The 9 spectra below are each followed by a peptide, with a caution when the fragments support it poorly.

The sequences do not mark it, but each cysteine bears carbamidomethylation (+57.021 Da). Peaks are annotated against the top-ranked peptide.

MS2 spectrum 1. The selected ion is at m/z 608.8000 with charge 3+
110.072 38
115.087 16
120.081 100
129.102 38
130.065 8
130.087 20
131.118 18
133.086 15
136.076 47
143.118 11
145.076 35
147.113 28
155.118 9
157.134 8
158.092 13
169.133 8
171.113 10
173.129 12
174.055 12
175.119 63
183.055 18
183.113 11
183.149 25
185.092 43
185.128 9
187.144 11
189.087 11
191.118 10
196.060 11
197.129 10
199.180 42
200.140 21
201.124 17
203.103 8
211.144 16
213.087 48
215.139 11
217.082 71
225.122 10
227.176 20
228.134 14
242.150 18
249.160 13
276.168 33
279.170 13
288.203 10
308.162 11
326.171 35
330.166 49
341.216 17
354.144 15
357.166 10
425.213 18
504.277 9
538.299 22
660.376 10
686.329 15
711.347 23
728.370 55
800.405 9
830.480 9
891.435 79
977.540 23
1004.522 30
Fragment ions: no assignments
Sequence: no peptide assigned

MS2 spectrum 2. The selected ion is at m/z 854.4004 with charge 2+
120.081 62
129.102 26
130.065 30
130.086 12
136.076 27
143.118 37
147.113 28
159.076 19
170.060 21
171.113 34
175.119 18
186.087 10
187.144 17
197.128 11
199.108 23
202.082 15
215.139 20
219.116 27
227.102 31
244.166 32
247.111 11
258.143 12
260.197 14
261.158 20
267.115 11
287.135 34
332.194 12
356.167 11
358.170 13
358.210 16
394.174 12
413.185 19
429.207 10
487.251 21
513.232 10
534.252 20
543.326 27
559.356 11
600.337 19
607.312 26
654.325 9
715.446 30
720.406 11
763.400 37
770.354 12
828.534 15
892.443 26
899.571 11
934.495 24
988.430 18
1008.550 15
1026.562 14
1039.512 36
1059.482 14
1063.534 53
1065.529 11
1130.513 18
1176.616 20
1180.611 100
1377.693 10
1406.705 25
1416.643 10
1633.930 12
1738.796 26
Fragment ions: no assignments
Sequence: no reliable match

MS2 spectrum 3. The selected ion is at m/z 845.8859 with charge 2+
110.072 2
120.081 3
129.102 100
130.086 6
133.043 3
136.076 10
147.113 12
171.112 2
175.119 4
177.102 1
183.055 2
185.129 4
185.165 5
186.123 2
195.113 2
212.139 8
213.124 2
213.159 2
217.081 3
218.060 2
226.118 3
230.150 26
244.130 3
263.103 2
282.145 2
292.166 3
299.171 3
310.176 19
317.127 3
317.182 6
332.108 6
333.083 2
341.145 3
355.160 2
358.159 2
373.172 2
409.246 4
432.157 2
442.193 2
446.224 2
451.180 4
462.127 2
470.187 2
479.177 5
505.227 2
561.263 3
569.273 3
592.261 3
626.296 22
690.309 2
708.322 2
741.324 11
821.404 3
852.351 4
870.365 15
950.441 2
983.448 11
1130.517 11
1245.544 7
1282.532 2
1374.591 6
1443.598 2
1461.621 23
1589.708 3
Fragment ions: no assignments
Sequence: unknown

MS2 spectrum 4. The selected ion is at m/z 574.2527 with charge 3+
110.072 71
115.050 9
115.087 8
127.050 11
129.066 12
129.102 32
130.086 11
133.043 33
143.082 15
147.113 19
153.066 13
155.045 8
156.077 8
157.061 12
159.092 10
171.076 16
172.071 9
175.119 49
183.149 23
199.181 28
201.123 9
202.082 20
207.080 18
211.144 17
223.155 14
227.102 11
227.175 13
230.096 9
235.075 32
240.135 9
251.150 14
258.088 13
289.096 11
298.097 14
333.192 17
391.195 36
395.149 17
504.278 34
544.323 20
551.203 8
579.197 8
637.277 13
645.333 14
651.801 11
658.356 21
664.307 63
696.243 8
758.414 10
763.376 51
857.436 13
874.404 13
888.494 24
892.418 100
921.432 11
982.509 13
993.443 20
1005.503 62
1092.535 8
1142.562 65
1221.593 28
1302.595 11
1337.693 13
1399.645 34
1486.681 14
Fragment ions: no assignments
Sequence: none found

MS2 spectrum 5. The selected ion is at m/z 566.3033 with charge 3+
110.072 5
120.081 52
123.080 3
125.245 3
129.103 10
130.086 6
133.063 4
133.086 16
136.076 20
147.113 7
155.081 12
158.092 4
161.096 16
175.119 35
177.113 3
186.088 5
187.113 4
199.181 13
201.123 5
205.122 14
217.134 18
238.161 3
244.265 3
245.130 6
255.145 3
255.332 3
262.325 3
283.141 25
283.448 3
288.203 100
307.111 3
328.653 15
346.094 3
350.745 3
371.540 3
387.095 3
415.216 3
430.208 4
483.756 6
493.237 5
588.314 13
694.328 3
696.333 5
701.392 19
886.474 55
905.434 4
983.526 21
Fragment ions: no assignments
Sequence: none found

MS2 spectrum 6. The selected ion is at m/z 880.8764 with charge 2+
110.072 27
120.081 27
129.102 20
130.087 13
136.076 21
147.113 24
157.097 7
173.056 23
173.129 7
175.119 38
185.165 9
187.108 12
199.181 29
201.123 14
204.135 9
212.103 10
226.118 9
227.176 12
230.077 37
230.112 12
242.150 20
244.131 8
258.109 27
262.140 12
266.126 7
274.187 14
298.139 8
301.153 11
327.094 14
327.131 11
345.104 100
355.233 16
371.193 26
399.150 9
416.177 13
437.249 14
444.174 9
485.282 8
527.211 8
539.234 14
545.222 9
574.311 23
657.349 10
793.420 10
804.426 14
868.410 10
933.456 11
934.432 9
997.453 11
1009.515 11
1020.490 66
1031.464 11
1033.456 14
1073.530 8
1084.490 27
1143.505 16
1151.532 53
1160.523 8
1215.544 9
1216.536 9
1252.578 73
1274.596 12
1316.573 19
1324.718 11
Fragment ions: no assignments
Sequence: unassigned

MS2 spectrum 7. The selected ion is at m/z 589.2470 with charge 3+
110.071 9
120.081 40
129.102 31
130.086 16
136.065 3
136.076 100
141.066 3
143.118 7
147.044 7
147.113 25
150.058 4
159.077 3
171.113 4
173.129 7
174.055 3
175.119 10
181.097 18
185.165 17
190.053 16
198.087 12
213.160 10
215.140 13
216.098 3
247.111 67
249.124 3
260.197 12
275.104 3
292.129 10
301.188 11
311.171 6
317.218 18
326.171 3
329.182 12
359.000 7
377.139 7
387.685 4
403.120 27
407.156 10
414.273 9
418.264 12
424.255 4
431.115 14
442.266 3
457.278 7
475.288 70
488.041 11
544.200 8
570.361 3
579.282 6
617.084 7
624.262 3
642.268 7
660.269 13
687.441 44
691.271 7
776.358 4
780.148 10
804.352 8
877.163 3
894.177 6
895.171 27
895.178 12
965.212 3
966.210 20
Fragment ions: no assignments
Sequence: none found

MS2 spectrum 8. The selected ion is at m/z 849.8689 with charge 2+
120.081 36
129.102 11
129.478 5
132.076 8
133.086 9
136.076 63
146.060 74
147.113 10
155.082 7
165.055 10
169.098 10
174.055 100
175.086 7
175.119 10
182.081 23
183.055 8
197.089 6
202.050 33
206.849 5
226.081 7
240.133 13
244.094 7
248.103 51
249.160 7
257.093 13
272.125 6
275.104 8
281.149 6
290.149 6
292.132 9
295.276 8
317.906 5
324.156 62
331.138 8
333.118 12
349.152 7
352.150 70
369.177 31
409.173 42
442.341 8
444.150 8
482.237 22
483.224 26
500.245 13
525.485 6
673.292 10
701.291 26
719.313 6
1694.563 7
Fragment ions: no assignments
Sequence: unidentified

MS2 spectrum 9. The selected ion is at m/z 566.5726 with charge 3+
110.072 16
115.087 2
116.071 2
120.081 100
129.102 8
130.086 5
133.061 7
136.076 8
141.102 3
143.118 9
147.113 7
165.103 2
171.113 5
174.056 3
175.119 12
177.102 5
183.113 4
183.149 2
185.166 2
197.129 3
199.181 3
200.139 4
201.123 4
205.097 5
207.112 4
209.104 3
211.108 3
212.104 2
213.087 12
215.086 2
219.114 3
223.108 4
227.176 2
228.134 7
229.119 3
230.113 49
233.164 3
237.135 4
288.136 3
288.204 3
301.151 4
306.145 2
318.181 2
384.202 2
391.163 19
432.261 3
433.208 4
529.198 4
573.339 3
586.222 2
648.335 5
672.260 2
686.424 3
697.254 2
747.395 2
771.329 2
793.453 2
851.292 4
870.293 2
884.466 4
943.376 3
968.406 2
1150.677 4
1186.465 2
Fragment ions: no assignments
Sequence: unidentified

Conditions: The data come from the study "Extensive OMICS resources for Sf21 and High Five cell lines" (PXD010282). Organisms in this study: Spodoptera frugiperda and Trichoplusia ni. The proteins had been digested by trypsin. The software merged each recognised isotope cluster into one peak at charge 1.